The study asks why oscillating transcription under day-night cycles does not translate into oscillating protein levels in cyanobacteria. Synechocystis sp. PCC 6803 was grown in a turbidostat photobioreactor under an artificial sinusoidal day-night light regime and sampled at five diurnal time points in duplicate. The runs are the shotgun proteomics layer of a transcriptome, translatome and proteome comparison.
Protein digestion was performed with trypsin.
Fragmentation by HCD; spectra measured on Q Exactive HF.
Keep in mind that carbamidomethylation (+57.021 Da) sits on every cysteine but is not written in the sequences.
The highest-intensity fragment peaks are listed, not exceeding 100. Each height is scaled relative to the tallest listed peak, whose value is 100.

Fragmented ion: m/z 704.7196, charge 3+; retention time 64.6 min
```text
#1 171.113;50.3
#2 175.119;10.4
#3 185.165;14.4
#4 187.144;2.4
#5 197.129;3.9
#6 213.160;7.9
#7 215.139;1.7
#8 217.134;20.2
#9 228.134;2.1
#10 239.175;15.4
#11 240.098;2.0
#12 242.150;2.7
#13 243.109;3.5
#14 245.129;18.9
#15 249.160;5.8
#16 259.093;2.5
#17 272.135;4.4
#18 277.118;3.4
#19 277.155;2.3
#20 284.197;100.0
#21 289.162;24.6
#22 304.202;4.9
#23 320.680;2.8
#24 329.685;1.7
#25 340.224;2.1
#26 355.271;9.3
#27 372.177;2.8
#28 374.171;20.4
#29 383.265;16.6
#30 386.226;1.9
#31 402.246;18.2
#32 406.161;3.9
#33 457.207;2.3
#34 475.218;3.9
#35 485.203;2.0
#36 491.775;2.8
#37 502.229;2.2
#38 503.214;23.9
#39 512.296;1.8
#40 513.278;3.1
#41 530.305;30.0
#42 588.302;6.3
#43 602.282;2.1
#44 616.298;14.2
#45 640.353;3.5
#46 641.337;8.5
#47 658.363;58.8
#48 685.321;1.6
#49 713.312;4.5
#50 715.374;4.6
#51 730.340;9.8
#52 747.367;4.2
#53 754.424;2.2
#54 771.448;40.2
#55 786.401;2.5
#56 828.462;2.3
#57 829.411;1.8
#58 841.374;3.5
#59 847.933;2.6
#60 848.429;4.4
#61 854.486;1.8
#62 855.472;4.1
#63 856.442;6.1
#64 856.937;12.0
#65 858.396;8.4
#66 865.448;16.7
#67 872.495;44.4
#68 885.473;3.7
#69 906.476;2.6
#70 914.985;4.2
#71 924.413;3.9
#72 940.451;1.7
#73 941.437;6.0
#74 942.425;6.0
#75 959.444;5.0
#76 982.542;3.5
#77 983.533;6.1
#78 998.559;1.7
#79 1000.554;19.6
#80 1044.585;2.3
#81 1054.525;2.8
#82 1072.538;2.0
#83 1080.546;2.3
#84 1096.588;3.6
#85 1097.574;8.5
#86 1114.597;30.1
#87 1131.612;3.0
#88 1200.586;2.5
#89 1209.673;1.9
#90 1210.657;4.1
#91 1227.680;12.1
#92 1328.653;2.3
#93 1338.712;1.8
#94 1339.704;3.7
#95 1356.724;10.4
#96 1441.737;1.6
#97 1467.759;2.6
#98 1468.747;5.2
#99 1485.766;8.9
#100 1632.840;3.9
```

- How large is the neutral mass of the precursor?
  In daltons, 2111.137, from (m/z − 1.00728) × 3.

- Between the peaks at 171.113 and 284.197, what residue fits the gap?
  The step is 113.084; leucine or isoleucine (L/I) has residue mass 113.084 and matches it.

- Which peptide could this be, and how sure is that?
  1. AVIVPFEQ[Deamidated]LNQTLQQINR - secure

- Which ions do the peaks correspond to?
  {"b2": 171.113, "y1": 175.119, "int(VI-CO)": 185.165, "int(TL-CO)": 187.144, "int(VP)": 197.129, "int(VI)": 213.160, "int(TL)": 215.139, "int(PF-CO)": 217.134, "int(LN)": 228.134, "int(LQ)": 242.150, "int(NQ)": 243.109, "int(PF)": 245.129, "int(EQ[Deamidated])": 259.093, "y2-NH3": 272.135, "int(FE)": 277.118, "b3": 284.197, "y2": 289.162, "y5 2+": 329.685, "a4": 355.271, "int(EQ[Deamidated]L)": 372.177, "int(PFE)": 374.171, "b4": 383.265, "y6 2+": 386.226, "y3": 402.246, "int(FEQ[Deamidated])": 406.161, "y8-H2O 2+": 491.775, "int(PFEQ[Deamidated])": 503.214, "y4-H2O": 512.296, "y4-NH3": 513.278, "y4": 530.305, "int(PFEQ[Deamidated]L)": 616.298, "y5-NH3": 641.337, "y5": 658.363, "int(PFEQ[Deamidated]LN)": 730.340, "y6-NH3": 754.424, "y6": 771.448, "y7-H2O": 854.486, "y7-NH3": 855.472, "y14-H2O 2+": 856.442, "y14-NH3 2+": 856.937, "y14 2+": 865.448, "y7": 872.495, "b8": 885.473, "y15-NH3 2+": 906.476, "y15 2+": 914.985, "y8-H2O": 982.542, "y8-NH3": 983.533, "b9": 998.559, "y8": 1000.554, "y9-H2O": 1096.588, "y9-NH3": 1097.574, "y9": 1114.597, "y10-H2O": 1209.673, "y10-NH3": 1210.657, "y10": 1227.680, "y11-H2O": 1338.712, "y11-NH3": 1339.704, "y11": 1356.724, "y12-H2O": 1467.759, "y12-NH3": 1468.747, "y12": 1485.766, "y13": 1632.840}

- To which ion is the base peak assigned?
  m/z 284.197 corresponds to b3, i.e. the first 3 residues (AVI), charge 1+.

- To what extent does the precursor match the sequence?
  m/z calculated: 704.7198. Resulting error: -0.3 ppm.